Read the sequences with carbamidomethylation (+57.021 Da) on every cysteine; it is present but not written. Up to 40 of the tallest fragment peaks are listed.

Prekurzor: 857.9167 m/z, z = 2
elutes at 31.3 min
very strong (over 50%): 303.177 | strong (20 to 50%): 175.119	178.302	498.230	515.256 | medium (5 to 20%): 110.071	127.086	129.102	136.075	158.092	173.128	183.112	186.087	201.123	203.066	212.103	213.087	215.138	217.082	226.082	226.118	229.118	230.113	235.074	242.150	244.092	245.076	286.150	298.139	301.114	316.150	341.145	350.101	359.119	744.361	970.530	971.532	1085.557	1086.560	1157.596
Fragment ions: 158.092 [y(1)-17], 173.128 [a(2)], 175.119 [y(1)], 183.112 [b(2)-18], 186.087 [internal NA], 201.123 [b(2)], 203.066 [internal SD], 212.103 [internal TQ-18], 213.087 [internal PD], 215.138 [internal IT], 217.082 [internal DE-28], 226.082 [internal EN-18], 226.118 [internal QP], 229.118 [internal DL], 230.113 [internal TQ], 244.092 [internal EN], 245.076 [internal DE], 286.150 [y(2)-17], 298.139 [b(3)-18], 301.114 [internal NAD], 303.177 [y(2)], 316.150 [b(3)], 341.145 [internal QPD], 359.119 [internal DEN], 498.230 [y(4)-17], 515.256 [y(4)], 744.361 [y(6)], 970.530 [y(8)], 1085.557 [y(9)]
Peptide: LSDENADLITQPDQR (confidence 0.99)
Modified residues: none
Molecular formula: C70H115N21O29
Error: +1.1 ppm
Intensity explained: 75%
Bond coverage: 8 of 14
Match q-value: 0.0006
Residues whose order the peaks leave open: L1-S2, E4-A6, T10-Q11, P12-D13

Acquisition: Sample source (organism): Scylla paramamosain. Enzymatic digestion was performed using trypsin. The instrument in this experiment was Orbitrap Fusion Lumos; ions were fragmented by HCD.